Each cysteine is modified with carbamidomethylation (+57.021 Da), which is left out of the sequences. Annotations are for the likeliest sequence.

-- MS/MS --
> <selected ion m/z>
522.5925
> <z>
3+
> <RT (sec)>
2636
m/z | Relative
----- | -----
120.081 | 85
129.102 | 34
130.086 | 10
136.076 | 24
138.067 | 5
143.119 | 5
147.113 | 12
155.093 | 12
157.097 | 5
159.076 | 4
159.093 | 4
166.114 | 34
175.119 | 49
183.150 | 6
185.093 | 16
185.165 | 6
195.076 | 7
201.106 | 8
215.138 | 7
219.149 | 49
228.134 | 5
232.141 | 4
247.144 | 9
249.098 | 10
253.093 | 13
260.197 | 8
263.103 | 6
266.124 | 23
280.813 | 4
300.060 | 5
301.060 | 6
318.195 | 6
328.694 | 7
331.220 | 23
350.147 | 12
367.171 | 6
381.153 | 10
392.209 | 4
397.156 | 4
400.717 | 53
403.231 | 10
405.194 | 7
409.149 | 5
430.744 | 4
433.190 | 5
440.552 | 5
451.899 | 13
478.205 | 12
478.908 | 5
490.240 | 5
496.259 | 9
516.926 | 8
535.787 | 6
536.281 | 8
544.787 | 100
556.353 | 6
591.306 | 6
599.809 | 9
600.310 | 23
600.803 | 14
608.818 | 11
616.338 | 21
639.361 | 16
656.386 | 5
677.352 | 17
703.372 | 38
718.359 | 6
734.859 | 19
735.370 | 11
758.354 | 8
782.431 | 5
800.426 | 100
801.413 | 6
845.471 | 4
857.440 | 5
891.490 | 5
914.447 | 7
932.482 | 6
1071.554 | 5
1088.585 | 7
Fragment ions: 175.119 is y1 | 331.220 is y2 | 166.114 is y2++ | 656.386 is y5 | 328.694 is y5++ | 430.744 is y7++ | 496.259 is y8++ | 1088.585 is y9 | 544.787 is y9++ | 608.818 is y10++ | 677.352 is y11++ | 451.899 is y11+++ | 734.859 is y12++ | 490.240 is y12+++ | 350.147 is b3 | 478.205 is b4 | 639.361 is y5-NH3 | 1071.554 is y9-NH3 | 535.787 is y9-H2O++ | 536.281 is y9-NH3++ | 599.809 is y10-H2O++ | 600.310 is y10-NH3++ | 195.076 is b2-H2O | 185.093 is a2 | 516.926 is p-NH3+++ | 253.093 is int. DH | 266.124 is int. HQ | 381.153 is int. DHQ | 433.190 is int. PMGF | 120.081 is imm F
Best match: PDHQPMGFPLDRR
Match confidence: almost certain
Runners-up: none in contention
Modifications: none
Chemical formula: C68H104N22O19S
Matched intensity: 48%
Bonds covered: 9 of 12
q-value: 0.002
Stretches of unproven order: G7-F8, P9-D11

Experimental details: Cleavage enzyme: trypsin. Mass spectrometer: Q Exactive HF.